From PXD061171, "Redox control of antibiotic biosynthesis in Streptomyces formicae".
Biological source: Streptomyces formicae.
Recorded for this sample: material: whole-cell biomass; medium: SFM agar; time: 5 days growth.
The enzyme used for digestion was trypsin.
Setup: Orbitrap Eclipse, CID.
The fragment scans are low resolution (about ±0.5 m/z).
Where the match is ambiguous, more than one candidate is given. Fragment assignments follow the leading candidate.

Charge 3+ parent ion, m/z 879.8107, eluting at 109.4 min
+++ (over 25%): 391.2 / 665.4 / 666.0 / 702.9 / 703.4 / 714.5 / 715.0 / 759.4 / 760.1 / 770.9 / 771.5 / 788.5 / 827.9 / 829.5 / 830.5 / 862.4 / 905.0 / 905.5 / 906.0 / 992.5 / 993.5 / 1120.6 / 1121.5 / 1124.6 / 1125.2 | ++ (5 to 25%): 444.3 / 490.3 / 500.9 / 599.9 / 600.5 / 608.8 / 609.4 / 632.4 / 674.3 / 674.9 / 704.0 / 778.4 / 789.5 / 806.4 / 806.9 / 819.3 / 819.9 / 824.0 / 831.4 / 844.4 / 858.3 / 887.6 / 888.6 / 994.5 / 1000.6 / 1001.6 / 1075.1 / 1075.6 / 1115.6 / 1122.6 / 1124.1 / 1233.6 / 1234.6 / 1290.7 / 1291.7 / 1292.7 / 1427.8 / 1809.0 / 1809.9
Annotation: 391.2 [y3], 490.3 [y4], 829.5 [y7], 992.5 [y8], 1120.6 [y9], 1233.6 [y10], 1290.7 [y11], 819.3 [y14²⁺], 632.4 [b3], 788.5 [b5], 887.6 [b6], 444.3 [b6²⁺], 1000.6 [b7], 500.9 [b7²⁺], 1115.6 [b8], 674.3 [b10²⁺], 703.4 [b11²⁺], 759.4 [b12²⁺], 1809.0 [b14], 905.5 [b14²⁺], 1124.6 [b18²⁺], 771.5 [b5-NH3], 665.4 [b10-H2O²⁺], 789.5 [b5+i], 830.5 [y7+i], 888.6 [b6+i], 993.5 [y8+i], 1001.6 [b7+i], 1121.5 [y9+i], 1234.6 [y10+i], 1291.7 [y11+i], 1809.9 [b14+i]
Matches:
1) [TMTpro]-DLVGVVIDTMGLQYPELVTDR (prob. 99%)
PTMs: a TMTpro tag on the N-terminus | Explained intensity: 56% | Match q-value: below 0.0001 | Source protein: Alanine--tRNA ligase (alaS, A0A291Q3J4) | Organism: Streptomyces formicae